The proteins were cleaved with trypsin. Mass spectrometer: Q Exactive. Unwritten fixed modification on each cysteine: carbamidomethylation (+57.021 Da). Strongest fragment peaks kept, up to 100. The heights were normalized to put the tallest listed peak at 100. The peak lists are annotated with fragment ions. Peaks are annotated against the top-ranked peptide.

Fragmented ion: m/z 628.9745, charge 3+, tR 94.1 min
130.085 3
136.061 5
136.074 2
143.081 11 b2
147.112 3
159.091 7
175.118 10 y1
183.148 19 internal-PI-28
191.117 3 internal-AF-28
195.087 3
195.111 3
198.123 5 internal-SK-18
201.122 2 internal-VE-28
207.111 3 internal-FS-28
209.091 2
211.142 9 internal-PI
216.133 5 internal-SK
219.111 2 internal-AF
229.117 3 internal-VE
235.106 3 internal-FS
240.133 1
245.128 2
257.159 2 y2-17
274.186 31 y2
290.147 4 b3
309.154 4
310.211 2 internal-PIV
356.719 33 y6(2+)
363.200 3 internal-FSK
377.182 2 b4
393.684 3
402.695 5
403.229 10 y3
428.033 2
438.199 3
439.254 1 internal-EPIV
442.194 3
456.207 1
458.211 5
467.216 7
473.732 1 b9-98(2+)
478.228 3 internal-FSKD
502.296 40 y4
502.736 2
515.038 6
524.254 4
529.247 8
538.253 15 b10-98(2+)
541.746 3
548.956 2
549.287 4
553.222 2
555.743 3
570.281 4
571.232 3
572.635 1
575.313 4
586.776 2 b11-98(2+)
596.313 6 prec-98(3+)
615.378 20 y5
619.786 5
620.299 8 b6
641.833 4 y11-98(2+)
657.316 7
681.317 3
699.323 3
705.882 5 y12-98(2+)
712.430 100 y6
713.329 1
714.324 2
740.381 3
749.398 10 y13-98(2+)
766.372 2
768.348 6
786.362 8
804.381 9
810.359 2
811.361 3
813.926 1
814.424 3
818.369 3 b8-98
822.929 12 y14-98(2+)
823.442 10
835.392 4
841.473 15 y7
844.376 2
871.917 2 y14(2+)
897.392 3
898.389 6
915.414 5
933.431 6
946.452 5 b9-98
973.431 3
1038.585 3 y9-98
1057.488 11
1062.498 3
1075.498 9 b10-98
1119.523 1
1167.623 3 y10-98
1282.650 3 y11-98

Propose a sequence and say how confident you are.
1. AAFSKDES[+79.9663]KEPIVEVR (near certain)

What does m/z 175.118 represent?
m/z 175.118 is identified as y1, representing the last residue (R), charge 1+.